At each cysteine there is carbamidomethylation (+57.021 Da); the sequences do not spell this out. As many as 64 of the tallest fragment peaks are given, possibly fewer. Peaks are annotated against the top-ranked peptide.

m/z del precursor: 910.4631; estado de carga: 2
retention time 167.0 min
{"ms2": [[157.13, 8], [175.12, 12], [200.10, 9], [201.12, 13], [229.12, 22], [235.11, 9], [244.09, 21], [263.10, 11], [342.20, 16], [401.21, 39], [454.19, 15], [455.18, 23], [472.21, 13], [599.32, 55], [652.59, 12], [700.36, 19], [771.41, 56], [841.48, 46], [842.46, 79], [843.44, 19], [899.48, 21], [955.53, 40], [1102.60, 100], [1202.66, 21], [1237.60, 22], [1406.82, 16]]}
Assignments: y1 = 175.12 | y5 = 599.32 | y6 = 700.36 | y7 = 771.41 | y8 = 842.46 | y9 = 955.53 | y10 = 1102.60 | b2 = 244.09 | b4 = 472.21 | b4-H2O = 454.19 | b4-NH3 = 455.18 | int QA = 200.10 | int DI-CO = 201.12 | int DI = 229.12 | int DF-CO = 235.11 | int DF = 263.10
Rank 1: QDIDFVFLAATPQQAR [0.90]
Precursor mass error: -8.1 ppm | Intensity explained: 69% | Bond coverage: 9 of 15 | Protein: Penicillin-binding protein activator (PA4423, Q9HVZ2) | Residues: 456-471 | Organism: Pseudomonas aeruginosa

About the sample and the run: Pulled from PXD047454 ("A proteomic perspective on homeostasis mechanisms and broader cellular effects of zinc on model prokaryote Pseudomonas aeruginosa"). Source organism: Pseudomonas aeruginosa PAO1. Experimental condition: material: cells; medium: M9 minimal medium; time: 16 h (mid-log phase). The enzyme used for digestion was trypsin. Instrument | Q Exactive.